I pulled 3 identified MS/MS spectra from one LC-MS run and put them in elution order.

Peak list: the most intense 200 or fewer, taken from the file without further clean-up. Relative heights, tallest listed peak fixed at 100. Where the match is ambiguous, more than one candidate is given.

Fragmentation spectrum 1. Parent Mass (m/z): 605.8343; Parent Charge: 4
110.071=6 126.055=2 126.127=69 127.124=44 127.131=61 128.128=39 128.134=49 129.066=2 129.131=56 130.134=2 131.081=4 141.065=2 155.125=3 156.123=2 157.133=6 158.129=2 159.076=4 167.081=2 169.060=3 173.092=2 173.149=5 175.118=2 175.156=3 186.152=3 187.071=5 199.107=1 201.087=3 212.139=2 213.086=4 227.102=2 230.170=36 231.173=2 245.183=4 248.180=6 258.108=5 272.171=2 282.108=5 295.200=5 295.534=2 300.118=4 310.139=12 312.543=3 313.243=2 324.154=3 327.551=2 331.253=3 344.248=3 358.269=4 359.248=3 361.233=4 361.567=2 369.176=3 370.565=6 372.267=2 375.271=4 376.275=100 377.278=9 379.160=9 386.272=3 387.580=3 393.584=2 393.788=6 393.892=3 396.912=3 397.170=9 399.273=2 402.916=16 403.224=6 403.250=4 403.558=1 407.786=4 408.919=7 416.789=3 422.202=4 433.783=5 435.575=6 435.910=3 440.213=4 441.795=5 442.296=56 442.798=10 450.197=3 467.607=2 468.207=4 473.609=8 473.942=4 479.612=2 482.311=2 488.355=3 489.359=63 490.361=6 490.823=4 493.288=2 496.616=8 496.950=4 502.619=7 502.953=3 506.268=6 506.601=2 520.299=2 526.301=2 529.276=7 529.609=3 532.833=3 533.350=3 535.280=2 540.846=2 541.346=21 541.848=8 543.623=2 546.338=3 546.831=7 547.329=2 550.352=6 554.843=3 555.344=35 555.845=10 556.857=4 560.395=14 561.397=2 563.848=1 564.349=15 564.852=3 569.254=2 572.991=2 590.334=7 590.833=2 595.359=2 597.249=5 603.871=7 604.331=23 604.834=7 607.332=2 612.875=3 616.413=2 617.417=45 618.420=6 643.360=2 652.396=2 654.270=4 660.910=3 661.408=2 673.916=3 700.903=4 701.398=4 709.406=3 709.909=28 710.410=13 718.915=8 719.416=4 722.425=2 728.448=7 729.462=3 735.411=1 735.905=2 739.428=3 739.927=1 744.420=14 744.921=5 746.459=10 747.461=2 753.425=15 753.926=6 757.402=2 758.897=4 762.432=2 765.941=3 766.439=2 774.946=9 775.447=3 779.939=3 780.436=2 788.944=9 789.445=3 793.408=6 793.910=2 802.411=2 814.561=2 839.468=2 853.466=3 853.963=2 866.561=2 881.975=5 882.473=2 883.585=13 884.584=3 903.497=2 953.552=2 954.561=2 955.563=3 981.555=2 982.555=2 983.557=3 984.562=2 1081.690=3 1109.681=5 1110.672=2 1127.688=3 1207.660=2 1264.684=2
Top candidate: [+229.1629]-RK[+229.1629]AS[+79.9663]PEPPDSAEGALK[+229.1629]
Match probability: 99%
Matched intensity: 68% | Backbone bonds with an ion: 13 of 15 | Protein's organism: Homo sapiens
What each peak is: 376.275 = y1; 126.127 = tag reporter; 489.359 = y2; 127.131 = tag reporter; 129.131 = tag reporter; 442.296 = b4-H3PO4++; 128.134 = tag reporter; 617.417 = y4; 127.124 = tag reporter; 128.128 = tag reporter; 230.170 = cleaved tag; 555.344 = b6-H3PO4++; 709.909 = b9-H3PO4++; 753.425 = b10-H3PO4++; 560.395 = y3; 883.585 = b4-H3PO4; 710.410 = b9-H3PO4++ iso1; 310.139 = int(PPD); 555.845 = b6-H3PO4++ iso1; 746.459 = y5; 442.798 = b4-H3PO4++ iso1; 397.170 = int(PPDS); 377.278 = y1 iso1; 788.944 = b11-H3PO4++; 728.448 = y5-H2O; 603.871 = b7-H3PO4++; 490.361 = y2 iso1; 753.926 = b10-H3PO4++ iso1; 435.575 = b7+++; 506.268 = b9+++; 403.224 = b6+++; 793.408 = b10-H2O++; 618.420 = y4 iso1; 258.108 = int(AEG); 881.975 = b13-H3PO4++; 1109.681 = b6-H3PO4; 187.071 = int(EG); 282.108 = int(PDS-H2O); 597.249 = int(PPDSAE); 300.118 = int(PDS); 245.183 = y2++; 407.786 = b3++; 131.081 = int(SA-CO); 213.086 = int(PD); 159.076 = int(SA); 758.897 = b9++; 468.207 = int(PPDSA); 490.823 = b5-H3PO4++; 853.466 = b12-H3PO4++; 789.445 = b11-H3PO4++ iso1; 324.154 = int(PEP); 201.087 = int(AE); 884.584 = b4-H3PO4 iso1; 435.910 = b7+++ iso1; 386.272 = b1; 359.248 = y1-NH3; 169.060 = int(EG-H2O); 372.267 = b2++; 231.173 = cleaved tag iso1; 173.092 = int(AE-CO); 802.411 = b10++; 227.102 = int(PE); 130.134 = tag reporter; 399.273 = b3-NH3++; 506.601 = b9+++ iso1; 793.910 = b10-H2O++ iso1; 561.397 = y3 iso1; 535.280 = b10+++; 1207.660 = b6; 652.396 = b8-H3PO4++; 129.066 = int(GA); 882.473 = b13-H3PO4++ iso1; 981.555 = b4; 747.461 = y5 iso1; 814.561 = b3; 141.065 = int(SA-H2O); 853.963 = b12-H3PO4++ iso1; 199.107 = int(PE-CO); 403.558 = b6+++ iso1

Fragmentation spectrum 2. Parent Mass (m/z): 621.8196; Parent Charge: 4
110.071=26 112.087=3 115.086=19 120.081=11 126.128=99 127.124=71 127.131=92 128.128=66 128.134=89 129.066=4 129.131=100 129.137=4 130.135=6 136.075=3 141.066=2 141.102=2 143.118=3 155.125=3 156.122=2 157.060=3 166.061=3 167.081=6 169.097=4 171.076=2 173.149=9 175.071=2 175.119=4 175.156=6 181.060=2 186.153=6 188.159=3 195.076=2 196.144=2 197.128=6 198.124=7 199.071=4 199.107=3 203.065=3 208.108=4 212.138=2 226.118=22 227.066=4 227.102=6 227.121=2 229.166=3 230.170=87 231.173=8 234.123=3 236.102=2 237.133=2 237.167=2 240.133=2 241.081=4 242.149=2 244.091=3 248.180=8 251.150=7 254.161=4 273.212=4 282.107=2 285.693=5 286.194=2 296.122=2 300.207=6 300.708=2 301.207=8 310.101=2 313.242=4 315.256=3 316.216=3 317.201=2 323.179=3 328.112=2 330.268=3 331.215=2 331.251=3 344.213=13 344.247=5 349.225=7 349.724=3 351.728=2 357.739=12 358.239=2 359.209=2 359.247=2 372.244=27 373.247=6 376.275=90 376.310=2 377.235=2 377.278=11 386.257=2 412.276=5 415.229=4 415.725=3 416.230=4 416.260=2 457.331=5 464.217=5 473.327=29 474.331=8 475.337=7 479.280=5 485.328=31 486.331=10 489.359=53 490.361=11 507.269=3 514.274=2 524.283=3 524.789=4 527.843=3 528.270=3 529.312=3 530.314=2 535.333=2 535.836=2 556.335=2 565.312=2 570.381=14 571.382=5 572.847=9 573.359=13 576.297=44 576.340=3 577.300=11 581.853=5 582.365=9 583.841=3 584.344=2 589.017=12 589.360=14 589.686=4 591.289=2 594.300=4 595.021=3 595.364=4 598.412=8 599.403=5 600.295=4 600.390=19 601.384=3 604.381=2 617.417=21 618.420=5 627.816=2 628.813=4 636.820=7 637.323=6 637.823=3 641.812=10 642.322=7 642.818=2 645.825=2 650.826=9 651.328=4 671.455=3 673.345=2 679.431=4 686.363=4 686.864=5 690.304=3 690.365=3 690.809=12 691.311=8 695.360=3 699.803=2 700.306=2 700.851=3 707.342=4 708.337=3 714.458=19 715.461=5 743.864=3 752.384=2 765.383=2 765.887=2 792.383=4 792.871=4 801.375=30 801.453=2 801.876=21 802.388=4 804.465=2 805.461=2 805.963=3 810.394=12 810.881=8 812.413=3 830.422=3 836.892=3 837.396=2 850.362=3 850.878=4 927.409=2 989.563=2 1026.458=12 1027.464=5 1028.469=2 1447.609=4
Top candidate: [+229.1629]-NYS[+79.9663]PRPESGTVSDAPQLK[+229.1629]
Match probability: 99%
Matched intensity: 54% | Backbone bonds with an ion: 7 of 17 | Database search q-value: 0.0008 | Protein's organism: Homo sapiens
What each peak is: 129.131 = tag reporter; 126.128 = tag reporter; 127.131 = tag reporter; 376.275 = y1; 128.134 = tag reporter; 230.170 = cleaved tag; 127.124 = tag reporter; 128.128 = tag reporter; 489.359 = y2; 576.297 = b3-H3PO4; 617.417 = y3; 600.390 = y3-NH3; 344.213 = b1; 690.809 = b10-H2O++; 357.739 = y4++; 377.278 = y1 iso1; 577.300 = b3-H3PO4 iso1; 490.361 = y2 iso1; 650.826 = b10-H3PO4++; 691.311 = b10-H2O++ iso1; 231.173 = cleaved tag iso1; 349.225 = y4-NH3++; 130.135 = tag reporter; 599.403 = y3-H2O; 618.420 = y3 iso1; 479.280 = a2; 464.217 = b5++; 415.229 = b5-H3PO4++; 651.328 = b10-H3PO4++ iso1; 792.871 = b12++; 129.137 = tag reporter; 349.724 = y4-NH3++ iso1; 112.087 = immonium R-NH3; 316.216 = a1; 136.075 = immonium Y; 673.345 = b4-H3PO4; 358.239 = y4++ iso1

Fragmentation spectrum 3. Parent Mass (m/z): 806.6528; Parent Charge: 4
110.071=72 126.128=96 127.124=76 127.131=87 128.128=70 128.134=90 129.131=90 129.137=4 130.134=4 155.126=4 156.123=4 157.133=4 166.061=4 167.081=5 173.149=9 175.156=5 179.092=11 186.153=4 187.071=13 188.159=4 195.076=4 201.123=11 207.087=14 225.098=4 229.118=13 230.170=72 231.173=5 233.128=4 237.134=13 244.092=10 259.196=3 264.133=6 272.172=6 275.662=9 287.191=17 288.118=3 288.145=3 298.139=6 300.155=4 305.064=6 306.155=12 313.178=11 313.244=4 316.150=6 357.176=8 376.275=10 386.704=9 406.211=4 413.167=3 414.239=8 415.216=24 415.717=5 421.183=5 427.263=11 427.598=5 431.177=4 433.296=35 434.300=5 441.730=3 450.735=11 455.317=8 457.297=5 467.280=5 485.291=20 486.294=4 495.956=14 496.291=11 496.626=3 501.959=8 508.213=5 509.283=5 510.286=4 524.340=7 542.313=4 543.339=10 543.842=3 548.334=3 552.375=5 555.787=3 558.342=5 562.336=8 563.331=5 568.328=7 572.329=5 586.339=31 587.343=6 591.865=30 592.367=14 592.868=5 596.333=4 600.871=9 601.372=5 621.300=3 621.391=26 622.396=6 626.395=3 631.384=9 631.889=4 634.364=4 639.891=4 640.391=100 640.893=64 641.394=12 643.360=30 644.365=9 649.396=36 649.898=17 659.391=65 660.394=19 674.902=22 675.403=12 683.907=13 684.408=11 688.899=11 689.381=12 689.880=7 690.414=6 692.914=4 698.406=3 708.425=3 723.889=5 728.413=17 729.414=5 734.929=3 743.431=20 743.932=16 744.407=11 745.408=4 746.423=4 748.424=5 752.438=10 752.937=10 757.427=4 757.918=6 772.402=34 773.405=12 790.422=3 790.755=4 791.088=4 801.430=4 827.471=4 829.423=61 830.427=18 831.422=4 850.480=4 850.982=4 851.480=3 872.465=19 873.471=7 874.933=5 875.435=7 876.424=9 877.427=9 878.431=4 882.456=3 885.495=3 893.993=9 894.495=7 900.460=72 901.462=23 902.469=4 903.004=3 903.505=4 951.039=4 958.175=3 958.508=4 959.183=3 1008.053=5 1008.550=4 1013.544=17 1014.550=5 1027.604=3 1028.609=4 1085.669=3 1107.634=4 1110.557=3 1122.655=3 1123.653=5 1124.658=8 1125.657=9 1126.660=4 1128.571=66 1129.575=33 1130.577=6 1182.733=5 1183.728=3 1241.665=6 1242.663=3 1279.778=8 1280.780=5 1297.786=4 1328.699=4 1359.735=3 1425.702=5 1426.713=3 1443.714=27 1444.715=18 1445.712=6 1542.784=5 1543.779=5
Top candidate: [+229.1629]-GPTTGEGALDLSDVHS[+79.9663]PPK[+229.1629]S[+79.9663]PEGK[+229.1629]
Match probability: 90%
Runners-up: [+229.1629]-GPTTGEGALDLS[+79.9663]DVHSPPK[+229.1629]S[+79.9663]PEGK[+229.1629], 10%
Matched intensity: 72% | Backbone bonds with an ion: 17 of 23 | Protein's organism: Homo sapiens
What each peak is (best match): 640.391 = y8-H3PO4++; 126.128 = tag reporter; 129.131 = tag reporter; 128.134 = tag reporter; 127.131 = tag reporter; 127.124 = tag reporter; 900.460 = b8; 230.170 = cleaved tag; 110.071 = immonium H; 128.128 = tag reporter; 1128.571 = b10; 659.391 = y4; 640.893 = y8-H3PO4++ iso1; 829.423 = b7; 433.296 = y2; 772.402 = b6; 1129.575 = b10 iso1; 586.339 = b4; 643.360 = b5; 591.865 = y7-H3PO4++; 1443.714 = b13; 415.216 = int(LSDV); 901.462 = b8 iso1; 485.291 = b3; 660.394 = y4 iso1; 872.465 = a8; 1444.715 = b13 iso1; 830.427 = b7 iso1; 287.191 = b1; 1013.544 = b9; 728.413 = y5-H3PO4; 592.367 = y7-H3PO4++ iso1; 187.071 = int(GE); 229.118 = int(LD); 237.134 = int(VH); 689.381 = y8++; 773.405 = b6 iso1; 641.394 = y8-H3PO4++ iso2; 744.407 = a6; 201.123 = int(LS); 244.092 = int(GEG); 543.339 = y6-H3PO4++; 376.275 = y1; 644.365 = b5 iso1; 1279.778 = y8-H3PO4; 357.176 = int(PTTG); 562.336 = y3; 455.317 = int(PK[+229.1629]); 689.880 = y8++ iso1; 873.471 = a8 iso1; 568.328 = b4-H2O; 875.435 = b16-H3PO4++ iso1; 316.150 = int(DLS); 305.064 = int(HS[+79.9663]); 1241.665 = b11; 1130.577 = b10 iso2; 587.343 = b4 iso1; 298.139 = int(DLS-H2O); 1445.712 = b13 iso2; 874.933 = b16-H3PO4++; 1425.702 = b13-H2O; 729.414 = y5-H3PO4 iso1; 1543.779 = b14 iso1; 1182.733 = y7-H3PO4; 558.342 = a4; 1542.784 = b14; 723.889 = y9-H3PO4++; 467.280 = b3-H2O; 457.297 = a3; 1280.780 = y8-H3PO4 iso1; 1014.550 = b9 iso1; 231.173 = cleaved tag iso1; 434.300 = y2 iso1; 592.868 = y7-H3PO4++ iso2; 486.294 = b3 iso1; 300.155 = int(PTT); 745.408 = a6 iso1; 129.137 = tag reporter; 801.430 = a7; 902.469 = b8 iso2; 431.177 = int(DLSD); 130.134 = tag reporter; 882.456 = b8-H2O; 1085.669 = y6-H3PO4; 1242.663 = b11 iso1; 1426.713 = b13-H2O iso1; 1183.728 = y7-H3PO4 iso1; 1359.735 = y8-H2O; 259.196 = a1; 543.842 = y6-H3PO4++ iso1; 1110.557 = b10-H2O; 288.118 = int(TGE)

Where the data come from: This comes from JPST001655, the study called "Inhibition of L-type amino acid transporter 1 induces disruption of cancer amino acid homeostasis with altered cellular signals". Sample organism: Homo sapiens. Phosphoproteomics of three human biliary tract cancer cell lines treated briefly with the LAT1 inhibitor JPH203 versus untreated controls. Cells were treated for 15 or 30 minutes to find immediate phosphorylation signaling changes. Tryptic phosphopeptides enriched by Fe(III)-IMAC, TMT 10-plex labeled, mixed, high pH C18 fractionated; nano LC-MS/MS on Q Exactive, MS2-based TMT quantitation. Cleavage enzyme: trypsin. These spectra were measured on Q Exactive.